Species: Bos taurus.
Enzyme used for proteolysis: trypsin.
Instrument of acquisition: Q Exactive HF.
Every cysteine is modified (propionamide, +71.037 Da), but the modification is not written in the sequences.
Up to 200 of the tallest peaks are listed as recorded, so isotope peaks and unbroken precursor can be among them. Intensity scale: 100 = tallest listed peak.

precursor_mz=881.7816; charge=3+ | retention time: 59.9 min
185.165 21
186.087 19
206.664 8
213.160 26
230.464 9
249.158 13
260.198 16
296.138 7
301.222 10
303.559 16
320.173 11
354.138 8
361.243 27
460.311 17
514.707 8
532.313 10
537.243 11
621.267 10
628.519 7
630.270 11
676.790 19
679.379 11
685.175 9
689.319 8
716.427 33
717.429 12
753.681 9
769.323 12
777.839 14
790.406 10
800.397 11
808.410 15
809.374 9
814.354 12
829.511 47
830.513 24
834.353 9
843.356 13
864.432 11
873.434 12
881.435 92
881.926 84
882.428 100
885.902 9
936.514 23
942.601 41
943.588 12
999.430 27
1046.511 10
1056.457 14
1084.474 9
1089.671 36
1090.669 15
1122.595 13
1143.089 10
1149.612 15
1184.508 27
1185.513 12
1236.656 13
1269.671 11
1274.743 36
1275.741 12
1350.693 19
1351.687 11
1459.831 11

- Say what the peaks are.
  260.198 [y(2) +LK], 361.243 [y(3) +T], 460.311 [y(4) +V], 716.427 [y(6) +QQ], 829.511 [y(7) +I], 942.601 [y(8) +L], 1089.671 [y(9) +F], 1274.743 [y(11) +GQ], 1459.831 [y(13) +GQ], 630.270 [b(5)], 814.354 [b(7) +PS], 999.430 [b(9) +GQ], 1056.457 [b(10) +G], 1184.508 [b(11) +Q], 621.267 [b(12)++ +G], 777.839 [b(15)++ +QGQ], 676.790 [b(13)-NH3++], 769.323 [b(15)-NH3++], 186.087 [internal GQ], 717.429 [y(6) 13C], 830.513 [y(7) 13C], 1090.669 [y(9) 13C], 1185.513 [b(11) 13C], 1275.741 [y(11) 13C]

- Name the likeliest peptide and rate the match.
  WDDRGPSGQGQGQGQFLIQQVTLK
Confidence: secure
Looks chimeric with: YNDTFWKEFGTNIK/2 at m/z 881.93, with 532.313 [y(5)], 679.379 [y(6)], 936.514 [y(8)], 1084.474 [b(8)], 1122.595 [y(9)], 1269.671 [y(10)]